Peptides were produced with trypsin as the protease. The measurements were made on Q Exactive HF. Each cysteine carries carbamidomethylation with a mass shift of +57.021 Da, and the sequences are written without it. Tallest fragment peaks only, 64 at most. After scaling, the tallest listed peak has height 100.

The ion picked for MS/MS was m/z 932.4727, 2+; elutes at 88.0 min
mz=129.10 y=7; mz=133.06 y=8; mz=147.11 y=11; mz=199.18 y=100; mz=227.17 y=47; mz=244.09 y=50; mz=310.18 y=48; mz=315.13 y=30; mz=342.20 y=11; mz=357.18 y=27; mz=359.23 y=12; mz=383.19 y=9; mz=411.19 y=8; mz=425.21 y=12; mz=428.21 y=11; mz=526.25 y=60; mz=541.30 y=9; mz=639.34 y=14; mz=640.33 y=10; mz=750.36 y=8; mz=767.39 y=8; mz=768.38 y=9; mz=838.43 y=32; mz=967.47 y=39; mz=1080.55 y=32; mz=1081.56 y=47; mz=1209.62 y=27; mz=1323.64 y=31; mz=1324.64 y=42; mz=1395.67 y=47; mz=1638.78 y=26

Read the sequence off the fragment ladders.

The precursor is at m/z 932.4727, its charge is 2+, and its neutral mass is 1862.931 Da.

With water plus a proton (19.018) as the starting point, the y ladder from the C-terminus reads:
y1 147.11: +128.09 = K
y2 310.18: +163.07 = Y
y3 425.21: +115.03 = D
y4 526.25: +101.04 = T
y5 639.34: +113.09 = L/I
y6 767.39: +128.05 = Q
y7 838.43: +71.04 = A
y8 967.47: +129.04 = E
y9 1080.55: +113.08 = L/I
y11 1323.64: +243.09 = a gap, perhaps D + Q, or E + N, or G + W
From the last y ion up to MH+: 540.30 = residues left unassigned

b ladder as read from the N-terminus, with a proton (1.007) as the base:
b2 227.17: +226.16 = a mass that would fit L/I + L/I
b3 342.20: +115.03 = D
b5 541.30: +199.10 = a gap, perhaps A + Q

Putting the steps together: <gap 226.16>D<gap 199.10><gap 243.09>LEAQLTDYK. This is not a full sequence. L = Leu or Ile.

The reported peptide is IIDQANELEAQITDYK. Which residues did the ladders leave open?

226.16 = II (calculated 226.168)
199.10 = QA (calculated 199.096)
243.09 = NE (calculated 243.086)
Total: 1862.926 Da calculated, 1862.931 Da from the precursor.

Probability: 99%
Peak assignments: 147.11 -> y_1, 310.18 -> y_2, 425.21 -> y_3, 526.25 -> y_4, 639.34 -> y_5, 767.39 -> y_6, 838.43 -> y_7, 967.47 -> y_8, 1080.55 -> y_9, 1323.64 -> y_11, 227.17 -> b_2, 342.20 -> b_3, 541.30 -> b_5, 129.10 -> y_1-H2O, 750.36 -> y_6-NH3, 199.18 -> a_2, 244.09 -> internal DQ, 315.13 -> internal DQA, 357.18 -> internal IDQ, 428.21 -> internal IDQA, 1324.64 -> y_11 M+1